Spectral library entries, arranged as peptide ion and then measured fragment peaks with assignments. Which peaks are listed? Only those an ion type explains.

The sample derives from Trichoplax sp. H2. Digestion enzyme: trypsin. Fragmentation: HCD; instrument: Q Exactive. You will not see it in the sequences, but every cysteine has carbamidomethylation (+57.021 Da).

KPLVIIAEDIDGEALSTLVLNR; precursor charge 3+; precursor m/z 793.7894
175.1201 / 0.587 (y1), 258.1059 / 0.085 (int(GEA)), 289.1613 / 0.183 (y2), 302.0986 / 0.122 (int(DGE)), 310.2121 / 0.090 (int(PLV)),
316.1120 / 0.176 (int(AED)), 344.1460 / 0.087 (int(DID)), 402.2453 / 0.430 (y3), 438.3043 / 0.103 (b4), 501.3143 / 0.486 (y4),
551.3901 / 0.100 (b5), 614.3959 / 0.340 (y5), 664.4784 / 0.129 (b6), 715.4467 / 0.528 (y6), 802.4781 / 1.000 (y7),
915.5593 / 0.322 (y8), 979.5858 / 0.163 (b9), 986.5900 / 0.129 (y9), 1092.6708 / 0.143 (b10)
P(correct): 0.99